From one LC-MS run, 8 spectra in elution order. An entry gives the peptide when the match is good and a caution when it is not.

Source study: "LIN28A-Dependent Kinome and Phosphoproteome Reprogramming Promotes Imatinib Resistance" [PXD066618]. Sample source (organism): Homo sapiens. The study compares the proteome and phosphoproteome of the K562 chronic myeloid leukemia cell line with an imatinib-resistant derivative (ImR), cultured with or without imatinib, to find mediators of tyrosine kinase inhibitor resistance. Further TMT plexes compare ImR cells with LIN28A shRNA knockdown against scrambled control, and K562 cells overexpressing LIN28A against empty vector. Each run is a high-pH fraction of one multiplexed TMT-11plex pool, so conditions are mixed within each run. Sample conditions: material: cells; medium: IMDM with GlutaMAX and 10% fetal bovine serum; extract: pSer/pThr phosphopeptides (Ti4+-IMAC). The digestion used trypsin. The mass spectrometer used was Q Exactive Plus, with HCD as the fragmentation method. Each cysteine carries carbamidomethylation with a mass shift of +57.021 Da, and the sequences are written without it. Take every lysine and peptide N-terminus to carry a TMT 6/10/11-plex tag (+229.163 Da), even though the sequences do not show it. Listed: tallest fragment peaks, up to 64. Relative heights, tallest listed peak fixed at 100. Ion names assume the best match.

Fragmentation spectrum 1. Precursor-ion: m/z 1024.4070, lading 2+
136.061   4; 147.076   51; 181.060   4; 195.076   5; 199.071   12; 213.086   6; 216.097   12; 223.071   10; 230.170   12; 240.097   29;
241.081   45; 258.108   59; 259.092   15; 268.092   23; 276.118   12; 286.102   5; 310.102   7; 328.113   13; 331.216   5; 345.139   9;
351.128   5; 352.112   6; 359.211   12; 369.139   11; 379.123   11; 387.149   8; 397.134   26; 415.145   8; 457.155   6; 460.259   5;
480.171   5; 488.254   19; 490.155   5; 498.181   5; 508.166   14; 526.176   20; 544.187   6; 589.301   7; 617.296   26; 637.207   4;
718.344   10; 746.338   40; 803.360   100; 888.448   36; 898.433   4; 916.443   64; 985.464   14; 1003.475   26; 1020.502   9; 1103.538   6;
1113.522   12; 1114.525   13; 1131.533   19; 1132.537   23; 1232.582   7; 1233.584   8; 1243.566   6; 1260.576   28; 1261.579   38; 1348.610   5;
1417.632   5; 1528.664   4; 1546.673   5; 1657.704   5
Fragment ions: y_1 = 147.076; y_2 = 276.118; b_1 = 359.211; b_2 = 488.254; b_3 = 617.296; b_4 = 746.338; b_5 = 803.360; b_6 = 916.443; b_7 = 1003.475; b_8 = 1131.533; b_9 = 1260.576; y_2-H2O = 258.108; y_2-NH3 = 259.092; y_3-H2O = 387.149; b_6-H2O = 898.433; b_7-H2O = 985.464; b_8-H2O = 1113.522; a_1 = 331.216; a_2 = 460.259; a_3 = 589.301; a_4 = 718.344; a_6 = 888.448; a_8 = 1103.538; a_9 = 1232.582; internal-SQ = 216.097; internal-SQE = 345.139; intact tag = 230.170; b_8-H2O isotope = 1114.525; b_8 isotope = 1132.537; a_9 isotope = 1233.584; b_9 isotope = 1261.579
Top hit: EEEEGISQES[Phospho]SEEEQ
Assignment confidence: toss-up, 50%
Could also be: EEEEGISQESS[Phospho]EEEQ [toss-up, 45%]
Too few site-determining ions to place the modification firmly.

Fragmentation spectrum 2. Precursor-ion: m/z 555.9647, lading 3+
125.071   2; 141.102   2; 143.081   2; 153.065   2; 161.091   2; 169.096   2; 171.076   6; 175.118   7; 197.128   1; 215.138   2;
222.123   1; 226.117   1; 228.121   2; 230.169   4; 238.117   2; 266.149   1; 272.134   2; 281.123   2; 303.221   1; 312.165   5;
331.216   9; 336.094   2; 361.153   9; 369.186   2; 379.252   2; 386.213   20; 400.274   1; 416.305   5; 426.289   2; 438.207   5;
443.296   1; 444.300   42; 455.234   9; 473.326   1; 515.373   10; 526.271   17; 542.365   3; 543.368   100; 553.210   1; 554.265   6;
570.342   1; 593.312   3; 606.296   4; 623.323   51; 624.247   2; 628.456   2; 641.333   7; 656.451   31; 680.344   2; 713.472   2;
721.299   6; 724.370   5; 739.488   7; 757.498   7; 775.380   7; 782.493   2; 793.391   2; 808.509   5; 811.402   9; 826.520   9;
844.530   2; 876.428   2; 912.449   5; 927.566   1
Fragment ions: y_1 = 175.118; y_3 = 386.213; y_4 = 553.210; y_5 = 624.247; y_6 = 721.299; y_6++ = 361.153; b_1 = 331.216; b_2 = 444.300; b_3 = 543.368; b_4 = 656.451; b_5 = 757.498; b_6 = 844.530; y_2-NH3 = 272.134; y_3-NH3 = 369.186; y_4-H3PO4 = 455.234; y_4-H3PO4++ = 228.121; y_5-H3PO4 = 526.271; y_6-H3PO4 = 623.323; y_6-H3PO4++ = 312.165; y_7-H3PO4 = 724.370; y_8-H3PO4 = 811.402; y_9-H3PO4 = 912.449; b_2-H2O = 426.289; b_5-H2O = 739.488; b_6-H2O = 826.520; b_7-H2O = 927.566; a_1 = 303.221; a_2 = 416.305; a_3 = 515.373; a_4 = 628.456; internal-PA-CO = 141.102; internal-PA = 169.096; internal-IT-H2O = 197.128; internal-IT = 215.138; internal-PAS[Phospho] = 336.094; intact tag = 230.169
Top hit: TLVITSTPAS[Phospho]PNR
Assignment confidence: near certain, 99%
Could also be: -

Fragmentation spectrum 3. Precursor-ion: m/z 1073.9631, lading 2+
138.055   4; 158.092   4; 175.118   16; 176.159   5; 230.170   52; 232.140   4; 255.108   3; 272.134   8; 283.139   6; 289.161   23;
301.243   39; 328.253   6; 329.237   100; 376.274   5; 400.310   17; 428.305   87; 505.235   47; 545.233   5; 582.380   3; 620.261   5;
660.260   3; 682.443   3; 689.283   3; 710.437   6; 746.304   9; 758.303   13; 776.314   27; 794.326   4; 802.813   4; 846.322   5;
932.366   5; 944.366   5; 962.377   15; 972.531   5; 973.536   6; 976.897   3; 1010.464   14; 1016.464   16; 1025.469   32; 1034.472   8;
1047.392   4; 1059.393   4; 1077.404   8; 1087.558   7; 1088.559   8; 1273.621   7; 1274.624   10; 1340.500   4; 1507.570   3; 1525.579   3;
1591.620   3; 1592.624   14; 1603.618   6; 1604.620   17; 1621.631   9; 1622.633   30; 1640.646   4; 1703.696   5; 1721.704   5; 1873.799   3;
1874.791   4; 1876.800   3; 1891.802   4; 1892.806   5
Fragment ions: y_1 = 175.118; y_2 = 289.161; y_4 = 505.235; y_5 = 620.261; b_1 = 329.237; b_2 = 428.305; b_4 = 582.380; b_5 = 710.437; b_7 = 972.531; b_8 = 1087.558; b_10 = 1273.621; y_1-NH3 = 158.092; y_2-NH3 = 272.134; y_6-H3PO4 = 689.283; y_7-H3PO4 = 776.314; y_9-H3PO4 = 962.377; y_10-H3PO4 = 1077.404; y_15-H3PO4 = 1621.631; a_1 = 301.243; a_2 = 400.310; a_5 = 682.443; internal-PGQ = 283.139; internal-PGQFD = 545.233; internal-PGQFDD = 660.260; intact tag = 230.170; b_7 isotope = 973.536; b_8 isotope = 1088.559; b_10 isotope = 1274.624
Top hit: VVPGQFDDADSS[Phospho]DSENR
Assignment confidence: likely, 80%
Could also be: VVPGQFDDADS[Phospho]SDSENR [long shot, 20%]
Too few site-determining ions to place the modification firmly.

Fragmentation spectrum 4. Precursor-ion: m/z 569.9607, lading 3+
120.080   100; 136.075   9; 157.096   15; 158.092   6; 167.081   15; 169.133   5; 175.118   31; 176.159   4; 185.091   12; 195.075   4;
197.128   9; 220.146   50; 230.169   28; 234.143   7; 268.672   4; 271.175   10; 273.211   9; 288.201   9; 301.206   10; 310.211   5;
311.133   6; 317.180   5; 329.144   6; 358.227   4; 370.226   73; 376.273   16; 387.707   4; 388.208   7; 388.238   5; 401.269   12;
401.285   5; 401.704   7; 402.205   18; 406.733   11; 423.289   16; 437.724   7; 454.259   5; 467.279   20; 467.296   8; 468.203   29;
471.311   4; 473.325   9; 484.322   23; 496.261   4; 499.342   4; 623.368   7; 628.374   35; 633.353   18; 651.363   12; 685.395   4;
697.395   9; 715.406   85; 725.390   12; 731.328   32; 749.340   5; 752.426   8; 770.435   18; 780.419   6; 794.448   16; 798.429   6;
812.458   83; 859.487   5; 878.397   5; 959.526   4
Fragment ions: y_1 = 175.118; y_2 = 288.201; y_4 = 484.322; y_6 = 628.374; y_7 = 715.406; y_8 = 812.458; y_8++ = 406.733; y_9 = 959.526; b_1 = 301.206; b_2 = 468.203; b_5 = 749.340; y_1-NH3 = 158.092; y_2-NH3 = 271.175; y_4-NH3 = 467.296; y_7-H2O = 697.395; y_8-H2O = 794.448; b_2-H3PO4 = 370.226; b_3-H3PO4 = 467.279; b_5-H3PO4 = 651.363; b_5-H2O = 731.328; b_6-H3PO4 = 798.429; b_6-H2O = 878.397; a_1 = 273.211; internal-PS-CO = 157.096; internal-PS-H2O = 167.081; internal-PV-CO = 169.133; internal-PS = 185.091; internal-PV = 197.128; internal-PVL = 310.211; internal-PSGS = 329.144; F immonium = 120.080; intact tag = 230.169
Top hit: AS[Phospho]PPSFPSGSPVLR
Assignment confidence: near certain, 99%
Could also be: -

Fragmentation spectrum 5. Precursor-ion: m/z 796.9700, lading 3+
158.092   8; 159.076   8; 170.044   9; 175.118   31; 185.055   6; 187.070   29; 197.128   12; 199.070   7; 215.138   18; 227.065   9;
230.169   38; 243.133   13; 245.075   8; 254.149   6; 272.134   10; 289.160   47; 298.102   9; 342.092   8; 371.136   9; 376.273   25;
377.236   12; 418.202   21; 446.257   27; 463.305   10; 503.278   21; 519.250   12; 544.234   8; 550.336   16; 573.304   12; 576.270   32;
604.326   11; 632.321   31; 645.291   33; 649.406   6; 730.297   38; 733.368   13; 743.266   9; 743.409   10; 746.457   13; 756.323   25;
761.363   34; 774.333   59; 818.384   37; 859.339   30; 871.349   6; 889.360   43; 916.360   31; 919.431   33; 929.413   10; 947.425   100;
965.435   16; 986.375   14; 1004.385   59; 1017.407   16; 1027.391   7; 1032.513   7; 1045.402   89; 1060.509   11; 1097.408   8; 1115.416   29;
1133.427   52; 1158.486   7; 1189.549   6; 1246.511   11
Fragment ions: y_1 = 175.118; y_2 = 289.160; y_3 = 418.202; y_4 = 519.250; y_5 = 576.270; y_6 = 743.266; b_1 = 377.236; b_2 = 544.234; b_4 = 730.297; b_5 = 859.339; b_6 = 916.360; b_7 = 1045.402; b_8 = 1158.486; y_1-NH3 = 158.092; y_2-NH3 = 272.134; y_6-H3PO4 = 645.291; y_7-H3PO4 = 774.333; y_8-H3PO4 = 889.360; y_9-H3PO4 = 1004.385; y_10-H3PO4 = 1133.427; y_11-H3PO4 = 1246.511; b_2-H3PO4 = 446.257; b_3-H3PO4 = 503.278; b_4-H3PO4 = 632.321; b_5-H3PO4 = 761.363; b_6-H3PO4 = 818.384; b_7-H3PO4 = 947.425; b_7-H2O = 1027.391; b_8-H3PO4 = 1060.509; b_9-H3PO4 = 1189.549; a_7 = 1017.407; internal-GT = 159.076; internal-GE = 187.070; internal-EI-CO = 215.138; internal-ED-H2O = 227.065; internal-EI = 243.133; internal-ED = 245.075; intact tag = 230.169
Top hit: FS[Phospho]GEEGEIEDDES[Phospho]GTENR
Assignment confidence: near certain, 99%
Could also be: -

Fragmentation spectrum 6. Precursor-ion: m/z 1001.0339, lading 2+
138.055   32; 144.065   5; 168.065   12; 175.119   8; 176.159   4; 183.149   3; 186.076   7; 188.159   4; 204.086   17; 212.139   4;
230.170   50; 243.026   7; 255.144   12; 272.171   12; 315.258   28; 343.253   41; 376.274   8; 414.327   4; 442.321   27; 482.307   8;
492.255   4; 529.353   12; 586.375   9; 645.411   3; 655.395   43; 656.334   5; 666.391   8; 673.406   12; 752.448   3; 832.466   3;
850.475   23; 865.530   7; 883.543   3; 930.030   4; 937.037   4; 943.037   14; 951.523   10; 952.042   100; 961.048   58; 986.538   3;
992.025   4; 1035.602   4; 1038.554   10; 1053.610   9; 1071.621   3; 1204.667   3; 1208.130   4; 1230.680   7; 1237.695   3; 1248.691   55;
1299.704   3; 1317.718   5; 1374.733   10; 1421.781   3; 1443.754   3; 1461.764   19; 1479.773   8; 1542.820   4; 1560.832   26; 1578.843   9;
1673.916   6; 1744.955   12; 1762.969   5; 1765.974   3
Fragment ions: y_1 = 175.119; y_2 = 272.171; y_4 = 482.307; y_6 = 666.391; y_8 = 850.475; y_9 = 951.523; y_10 = 1038.554; y_12 = 1248.691; b_1 = 343.253; b_2 = 442.321; b_3 = 529.353; b_4 = 586.375; y_2-NH3 = 255.144; y_8-H2O = 832.466; y_12-H2O = 1230.680; y_13-H3PO4 = 1317.718; y_14-H3PO4 = 1374.733; y_15-H3PO4 = 1461.764; y_16-H3PO4 = 1560.832; b_5-H3PO4 = 655.395; b_6-H3PO4 = 752.448; b_7-H3PO4 = 865.530; b_9-H3PO4 = 1053.610; b_11-H3PO4 = 1237.695; b_13-H3PO4 = 1421.781; a_1 = 315.258; a_2 = 414.327; prec-H3PO4++ = 952.042; prec-H2O++ = 992.025; intact tag = 230.170
Top hit: IVSGS[Phospho]PISTPSPSPLPR
Assignment confidence: very likely, 95%
Could also be: -

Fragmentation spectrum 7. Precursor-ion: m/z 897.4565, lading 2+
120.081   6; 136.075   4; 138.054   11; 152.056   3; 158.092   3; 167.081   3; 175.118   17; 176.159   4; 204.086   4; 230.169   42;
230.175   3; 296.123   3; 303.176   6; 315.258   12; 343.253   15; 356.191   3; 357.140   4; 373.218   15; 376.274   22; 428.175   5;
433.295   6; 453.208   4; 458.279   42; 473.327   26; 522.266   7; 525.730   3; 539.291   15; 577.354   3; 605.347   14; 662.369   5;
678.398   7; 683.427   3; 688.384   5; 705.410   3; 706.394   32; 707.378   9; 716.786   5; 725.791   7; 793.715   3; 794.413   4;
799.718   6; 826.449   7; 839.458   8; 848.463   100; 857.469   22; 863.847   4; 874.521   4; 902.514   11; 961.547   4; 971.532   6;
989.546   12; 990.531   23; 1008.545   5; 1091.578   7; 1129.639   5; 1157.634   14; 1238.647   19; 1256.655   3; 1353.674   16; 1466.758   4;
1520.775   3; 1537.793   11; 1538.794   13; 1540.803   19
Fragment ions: y_1 = 175.118; y_3 = 373.218; b_1 = 343.253; b_2 = 458.279; b_3 = 605.347; b_4 = 706.394; b_6 = 902.514; b_7 = 989.546; b_9 = 1157.634; y_1-NH3 = 158.092; y_3-NH3 = 356.191; y_5-H3PO4 = 539.291; y_7-H3PO4 = 707.378; y_8-H3PO4 = 794.413; y_10-H3PO4 = 990.531; y_11-H3PO4 = 1091.578; y_12-H3PO4 = 1238.647; y_13-H3PO4 = 1353.674; b_4-H2O = 688.384; b_7-H2O = 971.532; a_1 = 315.258; a_3 = 577.354; a_4 = 678.398; a_6 = 874.521; a_7 = 961.547; a_9 = 1129.639; prec-H3PO4++ = 848.463; F immonium = 120.081; intact tag = 230.169
Top hit: IDFTPVSPAPS[Phospho]PTR
Assignment confidence: near certain, 99%
Could also be: -

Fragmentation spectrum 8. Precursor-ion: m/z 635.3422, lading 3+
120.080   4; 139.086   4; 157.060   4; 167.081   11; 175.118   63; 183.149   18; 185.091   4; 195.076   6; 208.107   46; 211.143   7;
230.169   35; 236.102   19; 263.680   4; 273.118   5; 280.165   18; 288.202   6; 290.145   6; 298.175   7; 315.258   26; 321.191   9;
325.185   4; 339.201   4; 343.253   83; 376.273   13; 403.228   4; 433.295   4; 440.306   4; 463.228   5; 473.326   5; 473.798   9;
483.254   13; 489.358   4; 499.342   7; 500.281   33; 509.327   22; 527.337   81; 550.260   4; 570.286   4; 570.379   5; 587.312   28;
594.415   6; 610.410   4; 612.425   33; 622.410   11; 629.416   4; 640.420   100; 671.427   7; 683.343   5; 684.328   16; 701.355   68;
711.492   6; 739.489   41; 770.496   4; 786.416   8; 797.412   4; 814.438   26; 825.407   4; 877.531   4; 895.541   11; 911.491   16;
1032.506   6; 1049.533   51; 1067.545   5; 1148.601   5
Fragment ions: y_1 = 175.118; y_2 = 290.145; y_3 = 403.228; y_4 = 500.281; y_5 = 587.312; y_6 = 701.355; y_7 = 814.438; y_8 = 911.491; b_1 = 343.253; b_2 = 440.306; b_3 = 527.337; b_4 = 640.420; b_5 = 739.489; y_2-NH3 = 273.118; y_4-NH3 = 483.254; y_5-NH3 = 570.286; y_6-H2O = 683.343; y_6-NH3 = 684.328; y_7-NH3 = 797.412; y_10-H3PO4 = 1067.545; b_3-H2O = 509.327; b_4-H2O = 622.410; b_7-H3PO4 = 895.541; a_1 = 315.258; a_3 = 499.342; a_4 = 612.425; a_5 = 711.492; internal-PS-H2O = 167.081; internal-PL-CO = 183.149; internal-PS = 185.091; internal-PL = 211.143; internal-PSI-H2O = 280.165; internal-PSI = 298.175; internal-PLN = 325.185; intact tag = 230.169
Top hit: IPSIVSS[Phospho]PLNSPLDR
Assignment confidence: likely, 80%
Could also be: IPSIVS[Phospho]SPLNSPLDR [long shot, 15%]
Too few site-determining ions to place the modification firmly.